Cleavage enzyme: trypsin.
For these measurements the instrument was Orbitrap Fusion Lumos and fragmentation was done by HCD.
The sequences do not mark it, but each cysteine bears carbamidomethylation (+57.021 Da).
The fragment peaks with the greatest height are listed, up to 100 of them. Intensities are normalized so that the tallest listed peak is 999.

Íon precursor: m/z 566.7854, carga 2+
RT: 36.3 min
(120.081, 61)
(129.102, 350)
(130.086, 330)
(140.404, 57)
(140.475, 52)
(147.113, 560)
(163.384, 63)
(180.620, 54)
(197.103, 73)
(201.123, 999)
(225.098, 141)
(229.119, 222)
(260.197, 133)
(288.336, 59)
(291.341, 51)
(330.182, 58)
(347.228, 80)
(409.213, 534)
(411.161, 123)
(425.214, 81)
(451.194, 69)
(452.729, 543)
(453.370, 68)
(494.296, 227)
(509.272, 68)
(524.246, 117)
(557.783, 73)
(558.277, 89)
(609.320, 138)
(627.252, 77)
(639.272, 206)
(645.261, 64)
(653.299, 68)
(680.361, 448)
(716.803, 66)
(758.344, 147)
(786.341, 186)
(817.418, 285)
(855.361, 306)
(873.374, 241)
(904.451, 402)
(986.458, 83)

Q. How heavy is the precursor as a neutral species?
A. By the relation M = (m/z − 1.00728) × 2, M is 1131.556 Da.

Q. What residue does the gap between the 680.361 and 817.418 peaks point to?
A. The spacing comes out at 137.057. That corresponds to histidine (H), residue mass 137.059.

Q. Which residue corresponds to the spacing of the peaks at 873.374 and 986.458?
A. Gap: 113.084 | Match: leucine or isoleucine (L/I) | Residue mass: 113.084

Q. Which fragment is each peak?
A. a2 (201.123); y1 (147.113); y8^2 (452.729); y7^2 (409.213); y6 (680.361); y8 (904.451); y1-H2O (129.102); y1-NH3 (130.086); b8-H2O (855.361); y7 (817.418); b8 (873.374); y4 (494.296); b2 (229.119); b6 (639.272); b7 (786.341); a7 (758.344); internal SH (225.098); y5 (609.320); y2 (260.197); internal SHAD (411.161); b5 (524.246); prec-NH3^2 (558.277); b9 (986.458); y3 (347.228); internal SH-CO (197.103); prec-H2O^2 (557.783); y9^2 (509.272); F immonium (120.081)

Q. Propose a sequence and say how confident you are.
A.
#1 DLSHADFSLK	0.99